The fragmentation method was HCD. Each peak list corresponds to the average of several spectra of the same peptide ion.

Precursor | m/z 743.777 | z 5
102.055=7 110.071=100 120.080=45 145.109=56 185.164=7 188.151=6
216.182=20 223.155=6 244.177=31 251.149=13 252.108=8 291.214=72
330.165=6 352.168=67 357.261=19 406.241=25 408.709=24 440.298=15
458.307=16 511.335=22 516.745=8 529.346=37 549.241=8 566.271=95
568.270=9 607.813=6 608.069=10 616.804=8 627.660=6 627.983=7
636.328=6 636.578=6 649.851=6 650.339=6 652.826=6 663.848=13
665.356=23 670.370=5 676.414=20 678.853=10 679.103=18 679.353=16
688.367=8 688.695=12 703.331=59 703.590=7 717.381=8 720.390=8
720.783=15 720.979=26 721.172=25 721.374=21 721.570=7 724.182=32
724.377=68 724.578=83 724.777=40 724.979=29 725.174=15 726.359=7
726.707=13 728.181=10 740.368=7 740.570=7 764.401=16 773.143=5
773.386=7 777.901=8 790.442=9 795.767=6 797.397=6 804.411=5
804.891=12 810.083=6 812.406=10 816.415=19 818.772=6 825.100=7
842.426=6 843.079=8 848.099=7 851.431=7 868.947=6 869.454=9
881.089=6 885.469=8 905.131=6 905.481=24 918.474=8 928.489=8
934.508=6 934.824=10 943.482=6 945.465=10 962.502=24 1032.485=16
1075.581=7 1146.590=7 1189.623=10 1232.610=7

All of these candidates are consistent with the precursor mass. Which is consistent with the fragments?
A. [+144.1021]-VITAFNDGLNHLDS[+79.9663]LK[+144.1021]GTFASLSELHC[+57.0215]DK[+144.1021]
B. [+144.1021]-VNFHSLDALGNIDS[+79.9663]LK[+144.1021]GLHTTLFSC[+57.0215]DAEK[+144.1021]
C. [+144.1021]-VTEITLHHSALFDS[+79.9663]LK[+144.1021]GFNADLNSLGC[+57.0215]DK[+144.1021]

The answer is A, [+144.1021]-VITAFNDGLNHLDS[+79.9663]LK[+144.1021]GTFASLSELHC[+57.0215]DK[+144.1021]. Match counts for b and y ions: 27 for A, 5 for B and 6 for C.

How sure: 90%
Fragment annotation:
m/z 102.06: imm. E
m/z 110.07: imm. H
m/z 120.08: imm. F
m/z 145.11: cleaved tag
m/z 216.18: a1
m/z 223.16: internal HL-CO
m/z 244.18: b1
m/z 251.15: internal HL
m/z 252.11: internal NH
m/z 291.21: y1
m/z 330.17: internal LSE
m/z 352.17: y4++
m/z 357.26: b2
m/z 406.24: y2
m/z 408.71: y5++
m/z 440.30: b3-H2O
m/z 458.31: b3
m/z 511.34: b4-H2O
m/z 516.75: y7++
m/z 529.35: b4
m/z 549.24: y3-NH3
m/z 566.27: y3
m/z 616.80: y9++
m/z 627.66: y14+++
m/z 663.85: b11++
m/z 665.36: y15+++
m/z 676.41: b5
m/z 703.33: y4
m/z 720.39: b12++
m/z 724.18: precursor-H3PO4^5
m/z 724.38: precursor-H3PO4^5 13C
m/z 724.58: precursor-H3PO4^5 13C2
m/z 724.78: precursor-H3PO4^5 13C3
m/z 740.37: precursor-NH3^5
m/z 740.57: precursor-NH3^5 13C
m/z 777.90: b13++
m/z 804.89: y13++
m/z 812.41: b14-H3PO4++
m/z 816.42: y5
m/z 868.95: b15-H3PO4++
m/z 869.45: b15-H3PO4++ 13C
m/z 905.48: b7
m/z 934.51: a8
m/z 945.47: y6
m/z 962.50: b8
m/z 1032.49: y7
m/z 1075.58: b9
m/z 1189.62: b10
m/z 1232.61: y9